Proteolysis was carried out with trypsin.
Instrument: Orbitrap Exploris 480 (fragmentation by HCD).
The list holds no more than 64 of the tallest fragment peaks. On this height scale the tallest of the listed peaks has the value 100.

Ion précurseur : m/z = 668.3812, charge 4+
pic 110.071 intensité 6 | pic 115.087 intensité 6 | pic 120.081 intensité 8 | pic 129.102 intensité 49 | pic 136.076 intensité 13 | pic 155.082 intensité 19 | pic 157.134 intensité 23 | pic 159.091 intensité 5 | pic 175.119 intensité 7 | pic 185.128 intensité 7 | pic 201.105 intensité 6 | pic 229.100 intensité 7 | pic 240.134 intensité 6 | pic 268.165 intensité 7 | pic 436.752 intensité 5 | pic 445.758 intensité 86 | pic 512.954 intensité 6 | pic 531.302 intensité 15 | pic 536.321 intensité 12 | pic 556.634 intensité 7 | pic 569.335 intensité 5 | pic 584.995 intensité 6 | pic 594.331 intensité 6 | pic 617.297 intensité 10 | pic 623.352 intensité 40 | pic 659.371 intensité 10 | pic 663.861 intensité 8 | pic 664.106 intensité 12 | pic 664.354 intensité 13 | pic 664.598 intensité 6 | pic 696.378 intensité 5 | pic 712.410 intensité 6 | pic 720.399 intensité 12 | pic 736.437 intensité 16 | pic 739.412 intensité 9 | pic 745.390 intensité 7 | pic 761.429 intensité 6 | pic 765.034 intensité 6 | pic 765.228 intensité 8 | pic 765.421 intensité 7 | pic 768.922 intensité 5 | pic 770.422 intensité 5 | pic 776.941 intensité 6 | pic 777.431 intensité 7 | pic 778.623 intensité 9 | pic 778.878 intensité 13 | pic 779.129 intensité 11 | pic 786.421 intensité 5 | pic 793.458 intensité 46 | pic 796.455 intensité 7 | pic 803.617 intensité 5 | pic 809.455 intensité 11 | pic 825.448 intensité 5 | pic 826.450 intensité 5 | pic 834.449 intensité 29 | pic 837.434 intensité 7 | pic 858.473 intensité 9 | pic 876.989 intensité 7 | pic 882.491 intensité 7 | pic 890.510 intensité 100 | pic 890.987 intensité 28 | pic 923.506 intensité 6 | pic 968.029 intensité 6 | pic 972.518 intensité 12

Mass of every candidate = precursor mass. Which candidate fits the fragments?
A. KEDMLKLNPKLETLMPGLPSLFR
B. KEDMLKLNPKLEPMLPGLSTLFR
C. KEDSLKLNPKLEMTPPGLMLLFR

Option B. Tally of matched b and y ions: 6 for A, 19 for B and 1 for C.

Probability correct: 0.90
Peak assignments: 890.510 y8, 445.758 y8 2+, 793.458 y7, 623.352 y5, 834.449 b14 2+, 890.987 b15 2+, 155.082 internal PG, 736.437 y6, 720.399 b12 2+, 972.518 b8, 536.321 y4, 617.297 b5, 858.473 b7, 120.081 immonium F, 229.100 internal PM, 556.634 b14 3+, 745.390 b6, 268.165 internal LPG, 175.119 y1, 512.954 b13 3+, 594.331 b15 3+, 240.134 b2-H2O, 201.105 internal PM-CO, 968.029 b17 2+, 436.752 y8-H2O 2+, 768.922 b13 2+, 696.378 internal PKLEPM, 825.448 b14-H2O 2+